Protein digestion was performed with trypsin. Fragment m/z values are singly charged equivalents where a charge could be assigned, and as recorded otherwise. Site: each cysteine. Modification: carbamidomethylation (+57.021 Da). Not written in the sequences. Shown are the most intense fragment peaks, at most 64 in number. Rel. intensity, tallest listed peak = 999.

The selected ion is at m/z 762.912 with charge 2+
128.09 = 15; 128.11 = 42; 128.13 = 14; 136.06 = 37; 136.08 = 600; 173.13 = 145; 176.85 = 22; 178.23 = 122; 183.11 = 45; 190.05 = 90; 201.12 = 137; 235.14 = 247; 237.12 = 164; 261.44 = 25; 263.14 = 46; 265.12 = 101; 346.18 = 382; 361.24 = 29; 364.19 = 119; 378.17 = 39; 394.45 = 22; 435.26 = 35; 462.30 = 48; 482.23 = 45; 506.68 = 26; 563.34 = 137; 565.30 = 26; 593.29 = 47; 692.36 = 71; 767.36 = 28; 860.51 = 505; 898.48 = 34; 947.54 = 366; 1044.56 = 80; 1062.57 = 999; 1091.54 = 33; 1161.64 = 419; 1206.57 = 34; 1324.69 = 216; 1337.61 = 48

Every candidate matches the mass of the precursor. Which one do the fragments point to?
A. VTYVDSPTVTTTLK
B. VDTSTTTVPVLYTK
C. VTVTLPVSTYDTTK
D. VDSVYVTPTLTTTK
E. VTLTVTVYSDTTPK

Selected: A, VTYVDSPTVTTTLK.

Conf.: 99%
Matched peaks:
136.08: immonium Y
173.13: a2
183.11: b2-H2O
201.12: b2
235.14: int YV-CO
237.12: int TY-CO
263.14: int YV
265.12: int TY
346.18: b3-H2O
361.24: y3
364.19: b3
378.17: int YVD
462.30: y4
563.34: y5
860.51: y8
947.54: y9
1044.56: y10-H2O
1062.57: y10
1161.64: y11
1324.69: y12